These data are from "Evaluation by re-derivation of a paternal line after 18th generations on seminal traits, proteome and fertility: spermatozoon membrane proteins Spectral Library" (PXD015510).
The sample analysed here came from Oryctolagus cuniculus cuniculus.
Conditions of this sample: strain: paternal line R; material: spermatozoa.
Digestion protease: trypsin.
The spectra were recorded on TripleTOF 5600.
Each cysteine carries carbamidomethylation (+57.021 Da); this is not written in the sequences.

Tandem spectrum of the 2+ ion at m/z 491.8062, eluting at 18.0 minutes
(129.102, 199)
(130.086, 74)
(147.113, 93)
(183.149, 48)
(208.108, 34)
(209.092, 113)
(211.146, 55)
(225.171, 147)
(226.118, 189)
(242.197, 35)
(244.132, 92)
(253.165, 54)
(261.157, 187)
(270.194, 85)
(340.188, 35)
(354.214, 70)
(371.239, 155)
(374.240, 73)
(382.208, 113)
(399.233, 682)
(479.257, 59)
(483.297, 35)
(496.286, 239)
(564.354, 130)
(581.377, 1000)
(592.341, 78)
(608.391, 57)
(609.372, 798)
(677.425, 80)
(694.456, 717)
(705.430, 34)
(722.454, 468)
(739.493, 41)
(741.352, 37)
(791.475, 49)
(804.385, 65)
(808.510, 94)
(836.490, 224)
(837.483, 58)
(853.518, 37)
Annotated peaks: 147.11 [y1], 261.16 [y2], 374.24 [y3], 270.19 [b2], 399.23 [b3], 496.29 [b4], 609.37 [b5], 722.45 [b6], 836.49 [b7], 129.10 [y1-18], 130.09 [y1-17], 244.13 [y2-17], 253.17 [b2-17], 382.21 [b3-17], 479.26 [b4-17], 592.34 [b5-17], 705.43 [b6-17], 242.20 [a2], 371.24 [a3], 581.38 [a5], 694.46 [a6], 808.51 [a7], 483.30 [precursor-17^2], 183.15 [int. PI-28], 211.15 [int. PI], 340.19 [int. LEP]
Best hit: RLEPIINK
Confidence: 0.99
Modified residues: none
Chemical formula: C44H79N13O12
Monoisotopic mass: 981.5971 Da
Explained intensity: 84%
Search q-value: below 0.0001
Taxon: Oryctolagus cuniculus
Precursor neutral mass: 981.598 Da
Order taken from the database: R1-L2